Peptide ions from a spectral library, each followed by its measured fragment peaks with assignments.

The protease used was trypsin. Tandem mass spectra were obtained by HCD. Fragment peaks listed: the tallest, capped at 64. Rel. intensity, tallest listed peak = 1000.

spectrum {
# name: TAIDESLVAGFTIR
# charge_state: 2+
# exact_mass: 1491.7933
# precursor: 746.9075
* 110.072,250
* 120.081,715 Imm-F
* 126.056,238
* 129.103,769
* 130.066,124
* 130.087,134
* 136.076,368
* 141.103,121
* 145.098,611 a2
* 147.113,290
* 157.134,242 internal AI-CO
* 159.093,267
* 169.098,135
* 169.135,127
* 173.093,905 b2
* 175.120,438 y1
* 183.150,416
* 185.129,138 internal AI
* 185.165,119
* 195.115,145
* 197.130,217 internal TI-H2O
* 201.125,158 internal SL
* 211.145,229
* 215.140,284 internal TI
* 225.124,194
* 227.104,110
* 229.119,208 internal ID
* 243.136,104
* 245.076,145 internal DE
* 248.162,116
* 254.151,126
* 261.158,100
* 266.151,105
* 284.162,150
* 286.178,111 b3
* 300.157,146 internal AID
* 332.196,113
* 353.221,109
* 363.203,98
* 389.252,95 y3
* 399.153,100
* 401.204,130 b4
* 427.180,135
* 502.240,92
* 565.812,102
* 593.343,584 y5
* 599.276,115 b6-H2O
* 664.380,1000 y6
* 692.366,99
* 698.385,468
* 763.449,907 y7
* 876.541,414 y8
* 896.563,313
* 963.570,704 y9
* 1026.553,142
* 1027.542,101
* 1035.521,115
* 1092.612,426 y10
* 1126.644,153
* 1130.610,227
* 1207.640,856 y11
* 1298.706,196
* 1312.726,140
* 1320.716,205 y12
}
How sure: firm

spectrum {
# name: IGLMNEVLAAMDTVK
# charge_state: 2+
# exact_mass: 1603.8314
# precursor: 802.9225
* 110.072,389
* 120.081,1000
* 129.103,565 y1-H2O
* 130.066,132
* 130.087,274 y1-NH3
* 136.076,557
* 143.118,152 a2
* 147.114,469 y1
* 159.093,304
* 169.134,149
* 171.113,408 b2
* 173.130,148
* 175.120,344
* 183.114,129
* 183.150,437
* 185.130,134
* 185.165,157
* 197.129,172
* 199.109,126
* 199.181,176
* 201.124,243
* 211.146,312
* 213.161,127
* 215.140,263
* 217.137,132
* 226.121,128
* 227.104,135
* 228.136,135
* 229.119,144
* 239.177,140
* 242.152,130
* 243.134,258
* 244.095,195
* 246.092,202
* 284.198,543 b3
* 309.158,144
* 327.170,162
* 342.205,135 internal EVL
* 343.163,144 internal NEV
* 347.232,174 y3
* 373.210,219
* 440.251,138
* 461.166,189
* 462.259,175 y4
* 512.255,180 b5-NH3
* 532.207,124
* 593.302,215 y5
* 630.290,193
* 648.305,124
* 664.338,333 y6
* 735.375,510 y7
* 756.314,449
* 757.307,201
* 774.329,693
* 848.461,721 y8
* 872.418,267
* 947.530,453 y9
* 971.486,169
* 1034.520,149
* 1076.572,251 y10
* 1147.602,141
* 1190.616,436 y11
* 1192.609,129
* 1321.657,220 y12
}
How sure: firm

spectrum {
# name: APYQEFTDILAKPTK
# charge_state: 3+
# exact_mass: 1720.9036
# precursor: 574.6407
* 110.072,151
* 113.072,92
* 120.081,579 Imm-F
* 129.103,1000 y1-H2O
* 130.087,145 y1-NH3
* 136.076,489 Imm-Y
* 141.067,107
* 141.103,337 a2
* 147.114,371 y1
* 158.093,400
* 159.093,132
* 169.098,273 b2
* 175.120,406
* 181.098,131
* 185.166,154
* 186.088,264
* 189.071,123
* 200.140,187
* 201.124,190
* 212.104,110
* 215.139,173
* 226.120,89
* 226.468,127
* 230.115,145
* 233.129,173
* 248.162,96 y2
* 285.158,108
* 288.204,280
* 292.130,164
* 327.205,154 y3-H2O
* 345.215,906 y3
* 389.182,207 internal PYQ
* 390.209,123
* 419.242,466
* 460.223,110 b4
* 473.309,237 y4
* 512.241,106
* 518.226,139 internal PYQE
* 518.313,277
* 538.912,272
* 544.347,553 y5
* 554.251,106
* 562.256,98
* 567.926,116
* 568.254,138
* 589.263,154 b5
* 629.302,90
* 631.394,673
* 657.434,578 y6
* 658.427,190
* 668.289,89
* 695.810,181
* 717.818,143
* 718.325,152 b6-H2O
* 730.464,407
* 736.340,136 b6
* 745.337,86
* 767.352,104
* 770.519,125 y7
* 858.521,153
* 881.374,167
* 885.541,103 y8
* 952.406,293 b8
* 986.595,108 y9
}
How sure: firm

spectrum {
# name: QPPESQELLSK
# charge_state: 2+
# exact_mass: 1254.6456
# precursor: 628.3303
* 110.072,247
* 120.081,70
* 129.103,453 y1-H2O
* 130.066,102
* 130.087,198 y1-NH3
* 132.081,40
* 136.076,99
* 145.061,80
* 147.113,336 y1
* 157.134,151
* 159.093,187
* 159.114,43
* 170.061,85
* 175.120,206
* 180.114,147
* 181.098,352
* 187.108,103
* 195.090,64
* 197.129,72
* 198.125,69 a2
* 199.109,144 internal PE-CO
* 208.109,378 b2-H2O
* 209.091,285 b2-NH3
* 215.140,125
* 216.102,92
* 216.136,84 y2-H2O
* 227.103,167 internal PE
* 234.146,403 y2
* 274.104,103
* 306.147,53 b3-NH3
* 314.135,63 internal PES
* 345.141,75 internal ESQ
* 347.231,119 y3
* 420.227,59
* 458.226,41 internal SQEL
* 460.314,71 y4
* 506.771,45 y9-H2O^2
* 515.777,82 y9^2
* 549.268,64
* 564.306,44 y10^2
* 571.228,70
* 589.359,58 y5
* 598.228,40
* 613.304,50
* 619.328,183 p-H2O^2
* 630.332,1000
* 648.335,61
* 656.322,41
* 684.322,94 internal PESQEL
* 709.331,47
* 717.419,42 y6
* 778.339,140 b7-H2O
* 785.395,101
* 786.417,46
* 797.408,47
* 804.450,203 y7
* 824.329,111
* 838.373,79
* 891.424,127 b8-H2O
* 933.495,102 y8
* 939.356,46
* 1004.510,68 b9-H2O
* 1012.516,54
* 1030.545,427 y9
}
How sure: firm